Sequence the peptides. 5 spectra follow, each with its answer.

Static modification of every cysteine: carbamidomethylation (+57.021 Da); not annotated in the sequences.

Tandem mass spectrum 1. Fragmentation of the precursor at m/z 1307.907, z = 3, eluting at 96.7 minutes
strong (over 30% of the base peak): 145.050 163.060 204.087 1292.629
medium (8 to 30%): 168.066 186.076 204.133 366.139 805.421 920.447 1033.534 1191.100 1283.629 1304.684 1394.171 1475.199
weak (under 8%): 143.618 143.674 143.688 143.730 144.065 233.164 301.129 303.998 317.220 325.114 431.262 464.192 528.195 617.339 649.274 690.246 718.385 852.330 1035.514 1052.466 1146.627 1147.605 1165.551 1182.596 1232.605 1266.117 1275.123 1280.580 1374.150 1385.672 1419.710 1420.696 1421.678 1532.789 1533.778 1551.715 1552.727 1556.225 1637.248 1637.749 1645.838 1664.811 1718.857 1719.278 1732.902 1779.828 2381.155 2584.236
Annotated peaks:
y2	204.133
y3	317.220
y4	431.262
y5	617.339
y6	718.385
y7	805.421
y8	920.447
y9	1033.534
y10	1146.627
y12	1304.684
y13	1419.710
y14	1532.789
y16	1732.902
b2	301.129
b3	464.192
b5	649.274
ox HexNAc fragment	144.065
ox HexNAc-2H2O	168.066
ox HexNAc-H2O	186.076
ox HexNAc	204.087
ox HexHexNAc	366.139
ox Hex2HexNAc	528.195
Y0++	1191.100
Y1++	1292.629
Y2++	1394.171
Y3++	1475.199
Y4++	1556.225
Y5++	1637.248
Y0	2381.155
Y1	2584.236
Y5++ M+1	1637.749
Hits:
#1 YHYN(+1540.53)ASLLDGTLLDSTWNLGK (confidence 0.90)
Modifications: an N-glycan of composition HexNAc2Hex7 on N4
Measured neutral mass: 3920.699 Da

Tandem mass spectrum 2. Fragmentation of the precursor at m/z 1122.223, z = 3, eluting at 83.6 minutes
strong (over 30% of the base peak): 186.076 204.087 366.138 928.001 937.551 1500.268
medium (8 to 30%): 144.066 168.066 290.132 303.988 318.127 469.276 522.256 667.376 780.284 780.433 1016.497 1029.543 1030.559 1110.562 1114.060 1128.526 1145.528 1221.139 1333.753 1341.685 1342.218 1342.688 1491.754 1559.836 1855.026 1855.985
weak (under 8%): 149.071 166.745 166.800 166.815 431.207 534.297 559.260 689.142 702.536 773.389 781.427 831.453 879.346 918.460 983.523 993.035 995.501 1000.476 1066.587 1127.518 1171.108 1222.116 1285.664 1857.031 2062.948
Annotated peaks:
y8	937.551
y8++	469.276
y9	1066.587
y12	1333.753
y12++	667.376
y14	1559.836
y14++	780.433
y17	1855.026
y17++	928.001
y20++	1114.060
y22++	1221.139
y24++	1341.685
b2	318.127
b3	431.207
b4	559.260
b6	773.389
b8	1016.497
b9	1145.528
b18	2062.948
y18-H2O++	983.523
b9-H2O	1127.518
b9-NH3	1128.526
a2	290.132
ox HexNAc fragment	144.066
ox HexNAc-2H2O	168.066
ox HexNAc-H2O	186.076
ox HexNAc	204.087
ox HexHexNAc	366.138
Y0++	1500.268
internal PPTPE	522.256
Hits:
#1 WMLQTLNEEPPTPEPAVEPPRTPELK + O-linked sugar of composition HexNAc1Hex1 (+365.132 Da) (site open) (confidence 0.90)
Measured neutral mass: 3363.647 Da

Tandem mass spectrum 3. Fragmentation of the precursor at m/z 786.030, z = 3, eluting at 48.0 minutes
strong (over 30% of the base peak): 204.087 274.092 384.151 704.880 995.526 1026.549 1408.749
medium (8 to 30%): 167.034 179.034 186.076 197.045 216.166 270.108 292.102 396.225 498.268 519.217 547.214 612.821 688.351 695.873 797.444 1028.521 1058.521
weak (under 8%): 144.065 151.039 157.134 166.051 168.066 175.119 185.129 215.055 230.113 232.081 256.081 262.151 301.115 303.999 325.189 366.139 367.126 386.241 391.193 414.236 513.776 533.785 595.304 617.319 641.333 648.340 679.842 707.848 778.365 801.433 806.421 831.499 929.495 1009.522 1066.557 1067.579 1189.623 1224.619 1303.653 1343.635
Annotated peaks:
y1	175.119
y2	262.151
y3	391.193
y5	641.333
y9	995.526
y9++	498.268
y10	1066.557
y10++	533.785
y12	1224.619
y12++	612.821
y13++	648.340
b2	185.129
b5	414.236
b4-H2O	325.189
b5-H2O	396.225
a2	157.134
a5	386.241
ox HexNAc fragment	144.065
ox HexNAc-2H2O	168.066
ox HexNAc-H2O	186.076
ox HexNAc	204.087
ox NeuAc-H2O	274.092
ox NeuAc	292.102
ox HexHexNAc	366.139
Y0++	704.880
Y1++	806.421
Y0	1408.749
internal AGT	230.113
Hits:
#1 LAGTAPSGIHLESR plus O-linked sugar of composition HexNAc1Hex1NeuAc2 (+947.323 Da), site not determined (confidence 0.90)
Measured neutral mass: 2355.068 Da

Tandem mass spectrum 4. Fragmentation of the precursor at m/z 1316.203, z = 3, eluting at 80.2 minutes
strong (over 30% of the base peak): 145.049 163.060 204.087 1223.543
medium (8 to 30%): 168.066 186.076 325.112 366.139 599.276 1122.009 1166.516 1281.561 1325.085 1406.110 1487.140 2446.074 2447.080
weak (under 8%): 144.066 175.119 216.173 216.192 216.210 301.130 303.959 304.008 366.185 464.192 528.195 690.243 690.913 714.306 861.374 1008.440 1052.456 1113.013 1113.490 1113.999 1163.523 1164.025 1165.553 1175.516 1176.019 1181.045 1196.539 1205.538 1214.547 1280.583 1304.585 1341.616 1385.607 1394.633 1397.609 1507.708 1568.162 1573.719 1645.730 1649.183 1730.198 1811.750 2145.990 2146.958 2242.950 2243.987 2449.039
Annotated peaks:
y1	175.119
y5	599.276
y6	714.306
y7	861.374
y8	1008.440
y10	1166.516
y12	1394.633
y13	1507.708
b2	301.130
b3	464.192
ox HexNAc fragment	144.066
ox HexNAc-2H2O	168.066
ox HexNAc-H2O	186.076
ox HexNAc	204.087
ox HexHexNAc	366.139
ox Hex2HexNAc	528.195
Y0++	1122.009
Y1++	1223.543
Y2++	1325.085
Y3++	1406.110
Y4++	1487.140
Y5++	1568.162
Y1	2446.074
Y1 M+1	2447.080
Hits:
#1 YHYN(+1702.58)GTLLDGTFFDSSYSR as its M+1 isotope (confidence 0.90)
Modifications: an N-glycan of composition HexNAc2Hex8 on N4
Measured neutral mass: 3945.587 Da (M+1 peak)

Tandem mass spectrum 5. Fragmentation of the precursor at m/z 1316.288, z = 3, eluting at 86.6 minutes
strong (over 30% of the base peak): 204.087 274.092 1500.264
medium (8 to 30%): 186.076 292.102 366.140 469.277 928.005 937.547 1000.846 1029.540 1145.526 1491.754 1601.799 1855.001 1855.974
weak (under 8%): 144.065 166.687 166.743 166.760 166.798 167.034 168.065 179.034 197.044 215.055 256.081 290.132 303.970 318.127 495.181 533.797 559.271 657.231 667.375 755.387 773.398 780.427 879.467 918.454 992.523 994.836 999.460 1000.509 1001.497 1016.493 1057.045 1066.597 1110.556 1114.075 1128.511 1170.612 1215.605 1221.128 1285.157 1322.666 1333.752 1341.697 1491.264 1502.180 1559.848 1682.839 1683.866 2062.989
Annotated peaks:
y8	937.547
y8++	469.277
y9	1066.597
y9++	533.797
y12	1333.752
y12++	667.375
y14	1559.848
y14++	780.427
y16++	879.467
y17	1855.001
y17++	928.005
y18++	992.523
y19++	1057.045
y20++	1114.075
y21++	1170.612
y22++	1221.128
y23++	1285.157
y24++	1341.697
b2	318.127
b4	559.271
b6	773.398
b8	1016.493
b9	1145.526
b18	2062.989
b6-H2O	755.387
b8-NH3	999.460
b9-NH3	1128.511
a2	290.132
ox HexNAc fragment	144.065
ox HexNAc-2H2O	168.065
ox HexNAc-H2O	186.076
ox HexNAc	204.087
ox NeuAc-H2O	274.092
ox NeuAc	292.102
ox HexHexNAc	366.140
ox HexHexNAcNeuAc	657.231
Y0+++	1000.509
Y0++	1500.264
Y1++	1601.799
Y0+++ M+1	1000.846
Hits:
#1 WMLQTLNEEPPTPEPAVEPPRTPELK + O-linked sugar of composition HexNAc1Hex1NeuAc2 (+947.323 Da) (site open) (confidence 0.90)
Measured neutral mass: 3945.842 Da

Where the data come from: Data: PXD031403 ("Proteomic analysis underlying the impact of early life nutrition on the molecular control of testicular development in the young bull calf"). Organism: Bos taurus. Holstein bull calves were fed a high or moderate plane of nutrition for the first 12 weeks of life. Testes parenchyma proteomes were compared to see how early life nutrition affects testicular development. Enzymatic digestion was performed using trypsin. Instrument = Q Exactive; fragmentation = HCD.